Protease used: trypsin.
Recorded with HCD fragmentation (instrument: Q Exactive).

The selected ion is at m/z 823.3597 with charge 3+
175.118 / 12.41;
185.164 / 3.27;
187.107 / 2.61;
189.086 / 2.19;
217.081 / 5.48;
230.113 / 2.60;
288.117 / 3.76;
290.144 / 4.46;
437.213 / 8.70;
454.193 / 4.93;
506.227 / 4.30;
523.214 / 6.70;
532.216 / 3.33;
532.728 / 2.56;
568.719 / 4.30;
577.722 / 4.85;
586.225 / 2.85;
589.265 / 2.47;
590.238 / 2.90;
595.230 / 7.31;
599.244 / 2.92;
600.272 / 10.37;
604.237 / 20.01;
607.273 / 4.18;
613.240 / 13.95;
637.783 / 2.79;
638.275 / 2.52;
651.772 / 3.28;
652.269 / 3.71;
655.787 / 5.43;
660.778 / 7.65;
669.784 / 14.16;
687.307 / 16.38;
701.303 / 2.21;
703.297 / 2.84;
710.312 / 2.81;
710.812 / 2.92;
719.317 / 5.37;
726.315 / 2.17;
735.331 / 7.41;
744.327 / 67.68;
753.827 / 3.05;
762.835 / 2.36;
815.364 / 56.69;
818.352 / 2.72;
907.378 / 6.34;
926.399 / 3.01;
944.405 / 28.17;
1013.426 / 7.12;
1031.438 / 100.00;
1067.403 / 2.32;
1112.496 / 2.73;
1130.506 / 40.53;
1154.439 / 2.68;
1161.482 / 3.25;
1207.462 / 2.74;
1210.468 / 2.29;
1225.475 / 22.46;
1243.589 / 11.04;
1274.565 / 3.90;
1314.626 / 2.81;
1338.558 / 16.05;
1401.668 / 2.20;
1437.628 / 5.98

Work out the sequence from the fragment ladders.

The precursor at m/z 823.3597 with charge 3+ has a neutral mass of 2467.057 Da.

y ladder from the C-terminus, baseline water + proton = 19.018:
y1 175.118: +156.100 = R
y2 290.144: +115.026 = D
y3 437.213: +147.069 = F
y4 600.272: +163.059 = Y
y5 687.307: +87.035 = S
y6 744.327: +57.020 = G
y7 815.364: +71.037 = A
y8 944.405: +129.041 = E
y9 1031.438: +87.033 = S
y10 1130.506: +99.068 = V
y11 1243.589: +113.083 = L/I
y12 1314.626: +71.037 = A
y13 1401.668: +87.042 = S
The last y ion falls 1066.40 short of MH+, which corresponds to a gap (residues unknown)

For the b series, read from the N-terminus and start from a proton (1.007):
b? 506.227: +505.220 = a gap (residues unknown)
b? 607.273: +101.046 = T
b? 735.331: +128.058 = Q
b? 907.378: +172.047 = a gap that may be D + G (this step gives no order)
b? 1067.403: +160.025 = C(+57.02)
b? 1154.439: +87.036 = S
b? 1225.475: +71.036 = A
b? 1338.558: +113.083 = L/I
b? 1437.628: +99.070 = V

Combined: [505.220 Da]TQ[172.047 Da]C[+57.0215]SALVSEAGSYFDR. These steps give only the mass of each gap. Each L may be isoleucine.

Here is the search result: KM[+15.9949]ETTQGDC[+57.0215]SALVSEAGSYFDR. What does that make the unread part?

505.220 = KM[+15.9949]ET (calculated 505.221)
172.047 = GD (calculated 172.048)
Calculated mass 2467.063 Da; observed 2467.057 Da.

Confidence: 99%
Marked peaks: y(1) (175.118), y(2) (290.144), y(3) (437.213), y(4) (600.272), y(5) (687.307), y(6) (744.327), y(7) (815.364), y(8) (944.405), y(9) (1031.438), y(10) (1130.506), y(11) (1243.589), y(12) (1314.626), y(13) (1401.668), b(4) (506.227), b(5) (607.273), b(6) (735.331), b(8) (907.378), b(8)++ (454.193), b(9) (1067.403), b(10) (1154.439), b(10)++ (577.722), b(11) (1225.475), b(11)++ (613.240), b(12) (1338.558), b(12)++ (669.784), b(13) (1437.628), b(13)++ (719.317), b(14)++ (762.835), y(6)-H2O (726.315), y(8)-H2O (926.399), y(9)-H2O (1013.426), y(10)-H2O (1112.496), y(21)-H2O++ (1161.482), b(5)-H2O (589.265), b(10)-H2O++ (568.719), b(11)-H2O (1207.462), b(11)-H2O++ (604.237), b(12)-CH4SO (1274.565), b(12)-H2O++ (660.778), b(13)-H2O++ (710.312), b(13)-NH3++ (710.812), b(14)-H2O++ (753.827), b(15)-H2O++ (818.352), internal VS (187.107), internal SE-CO (189.086), internal SE (217.081), internal TQ (230.113), internal SEA (288.117)